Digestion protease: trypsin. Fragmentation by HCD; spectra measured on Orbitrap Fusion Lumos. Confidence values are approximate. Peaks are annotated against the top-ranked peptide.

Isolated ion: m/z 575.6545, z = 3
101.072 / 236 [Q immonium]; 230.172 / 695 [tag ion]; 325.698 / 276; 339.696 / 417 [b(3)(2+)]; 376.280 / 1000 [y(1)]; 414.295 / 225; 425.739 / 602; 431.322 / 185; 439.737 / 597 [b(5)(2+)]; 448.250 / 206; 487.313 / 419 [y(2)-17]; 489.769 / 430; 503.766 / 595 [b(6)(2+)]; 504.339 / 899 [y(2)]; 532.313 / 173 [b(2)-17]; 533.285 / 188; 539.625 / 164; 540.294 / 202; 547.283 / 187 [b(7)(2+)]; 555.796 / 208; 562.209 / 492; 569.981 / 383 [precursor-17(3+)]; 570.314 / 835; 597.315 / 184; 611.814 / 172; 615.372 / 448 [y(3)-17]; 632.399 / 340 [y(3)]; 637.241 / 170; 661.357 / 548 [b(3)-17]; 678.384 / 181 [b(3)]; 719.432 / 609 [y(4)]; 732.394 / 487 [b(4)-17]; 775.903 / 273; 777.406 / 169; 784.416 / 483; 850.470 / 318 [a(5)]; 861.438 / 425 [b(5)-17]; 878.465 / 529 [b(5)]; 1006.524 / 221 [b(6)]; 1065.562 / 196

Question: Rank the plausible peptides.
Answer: [+229.1629]-RYEAEQSQQK[+229.1629], confident

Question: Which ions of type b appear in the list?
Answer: b3, b5, b6 and b7.

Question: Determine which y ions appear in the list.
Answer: y1, y2, y3 and y4.